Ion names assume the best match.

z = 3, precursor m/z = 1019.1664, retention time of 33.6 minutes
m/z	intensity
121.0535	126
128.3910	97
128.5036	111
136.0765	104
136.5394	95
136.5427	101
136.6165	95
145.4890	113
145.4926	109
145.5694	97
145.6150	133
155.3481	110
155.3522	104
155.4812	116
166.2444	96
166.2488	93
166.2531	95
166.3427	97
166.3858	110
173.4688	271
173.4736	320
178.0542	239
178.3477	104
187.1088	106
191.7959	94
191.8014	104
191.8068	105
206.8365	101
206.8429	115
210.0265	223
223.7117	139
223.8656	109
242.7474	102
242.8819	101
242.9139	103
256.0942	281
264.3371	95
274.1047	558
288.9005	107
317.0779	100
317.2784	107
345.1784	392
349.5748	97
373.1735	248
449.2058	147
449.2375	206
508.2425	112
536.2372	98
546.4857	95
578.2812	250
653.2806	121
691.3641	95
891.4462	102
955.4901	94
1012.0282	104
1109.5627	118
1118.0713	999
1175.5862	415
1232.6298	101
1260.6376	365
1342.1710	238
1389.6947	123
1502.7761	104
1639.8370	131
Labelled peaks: 449.24: y5 | 578.28: y6 +E | 691.36: y7 +I | 891.45: y9 +EA | 1389.69: y13 | 1502.78: y14 +I | 1639.84: y15 +H | 955.49: y18++ +AAQ | 1012.03: y19++ +I | 1118.07: y21++ +PD | 1175.59: y22++ +D | 1260.64: y24++ +GI | 1342.17: y25++ +Y | 274.10: b3 +ASD | 373.17: b4 +V | 536.24: b5 +Y | 187.11: y2-NH3 | 345.18: y4-NH3 | 1109.56: y21-NH3++ | 256.09: b3-H2O | 508.24: a5 | 449.21: int(YGID) | 136.08: imm(Y)
Putative peptide: ASDVYGIDPDIAAQHIQELQEAIESTGGK
Posterior probability: 99%
Chemical formula: C131H207N35O49
Theoretical neutral mass: 3054.4782 Da
Explained intensity: 52%
Backbone bonds with an ion: 14 of 28
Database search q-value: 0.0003
Neutral mass: 3054.477 Da
Order not fixed by the main ion series: A1-D3, G6-I7, P9-D10, A12-Q14, Q17-Q20, E21-A22, S25-K29

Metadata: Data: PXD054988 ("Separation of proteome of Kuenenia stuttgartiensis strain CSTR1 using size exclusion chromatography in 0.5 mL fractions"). In terms of species, the sample is from Candidatus Kuenenia stuttgartensis. Sample details: run type: fraction series; strain: CSTR1; material: cell extract; extract: size exclusion fraction F3 (0.5 mL); fraction: F3. enzyme=trypsin. MS2 spectra: HCD, acquired on Orbitrap Fusion.